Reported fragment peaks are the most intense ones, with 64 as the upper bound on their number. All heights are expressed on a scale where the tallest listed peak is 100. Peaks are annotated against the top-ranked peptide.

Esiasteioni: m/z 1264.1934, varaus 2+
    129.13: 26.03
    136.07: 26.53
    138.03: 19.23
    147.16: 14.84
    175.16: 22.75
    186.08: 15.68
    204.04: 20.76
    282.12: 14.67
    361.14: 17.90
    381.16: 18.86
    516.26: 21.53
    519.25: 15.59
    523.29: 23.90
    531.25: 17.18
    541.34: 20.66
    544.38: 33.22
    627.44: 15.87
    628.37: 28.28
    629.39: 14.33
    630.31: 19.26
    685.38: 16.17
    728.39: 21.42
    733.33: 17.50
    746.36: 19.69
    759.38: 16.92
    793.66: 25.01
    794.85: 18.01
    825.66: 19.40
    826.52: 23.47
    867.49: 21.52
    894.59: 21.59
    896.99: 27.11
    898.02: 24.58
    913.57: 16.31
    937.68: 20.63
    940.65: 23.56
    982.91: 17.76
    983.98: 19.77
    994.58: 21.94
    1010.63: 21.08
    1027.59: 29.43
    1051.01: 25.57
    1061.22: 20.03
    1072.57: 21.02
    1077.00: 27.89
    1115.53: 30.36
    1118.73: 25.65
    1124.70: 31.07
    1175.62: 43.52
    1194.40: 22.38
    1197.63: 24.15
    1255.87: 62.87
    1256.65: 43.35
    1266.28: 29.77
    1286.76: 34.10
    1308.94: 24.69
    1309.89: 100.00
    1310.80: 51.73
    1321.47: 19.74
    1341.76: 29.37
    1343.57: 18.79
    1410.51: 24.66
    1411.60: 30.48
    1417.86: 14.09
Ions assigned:
175.16	y1
361.14	y3
531.25	y5
630.31	y6
759.38	y7
1115.53	y11
1417.86	y14
937.68	y18 2+
541.34	b6
867.49	b9
1027.59	y10-NH3
523.29	b6-H2O
Candidate: GLVASLINVKDNSTATALEVVAGER
Match confidence: probable
Mods: none | Explained intensity: 16% | Protein: Structural maintenance of chromosomes protein 2 (Smc2, Q8CG48) | Taxon: Mus musculus | Neutral mass: 2526.372 Da | Order not fixed by the main ion series: G1-L6, N8-V9, K10-D11, N12-T14, A15-L18, V21-A22, G23-E24

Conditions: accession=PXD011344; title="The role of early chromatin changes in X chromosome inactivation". Sample: Mus musculus. The sample: strain: TX1072 female embryonic stem cell line or derived clone; material: embryonic stem cell nuclear extract; extract: anti-FLAG immunoprecipitation, on-bead digest. Proteins were cut into peptides with trypsin. The spectra come from Orbitrap Fusion, and fragmentation was by HCD. Low-resolution MS/MS; allow 0.5 m/z on fragment masses.